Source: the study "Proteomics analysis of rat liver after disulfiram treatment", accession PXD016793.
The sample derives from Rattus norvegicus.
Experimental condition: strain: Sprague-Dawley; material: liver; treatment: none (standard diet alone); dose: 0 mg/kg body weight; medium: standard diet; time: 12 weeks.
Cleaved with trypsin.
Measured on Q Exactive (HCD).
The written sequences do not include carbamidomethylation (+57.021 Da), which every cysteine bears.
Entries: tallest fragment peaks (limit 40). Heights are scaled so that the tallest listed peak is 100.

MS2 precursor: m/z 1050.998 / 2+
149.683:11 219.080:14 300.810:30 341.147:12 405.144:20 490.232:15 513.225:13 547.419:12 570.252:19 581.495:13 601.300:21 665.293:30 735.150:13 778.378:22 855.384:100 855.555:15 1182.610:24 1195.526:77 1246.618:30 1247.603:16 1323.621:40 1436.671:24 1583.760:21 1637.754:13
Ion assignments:
y8: 855.38
y12: 1195.53
y13: 1323.62
b6: 665.29
b12: 1246.62
b12-CH4SO: 1182.61
b7: 778.38
b6-CH4SO: 601.30
y15: 1583.76
b4: 405.14
y5: 570.25
b2: 219.08
y4: 513.23
b4-CH4SO: 341.15
Suggested sequence: AM[Oxidation]EGIFIKPGADPSTGHDEL [90%]
Modifications: oxidation on M2 | Calculated mass: 2099.9834 Da | Matched intensity: 73% | Bonds covered: 9 of 19 | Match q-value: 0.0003 | Protein match: Stromal cell-derived factor 2-like 1 (Sdf2l1, D4A9Y0) | Location: 201-220 | Order not fixed by the main ion series: A1-M2, E3-G4, P9-D12, P13-T15, H17-L20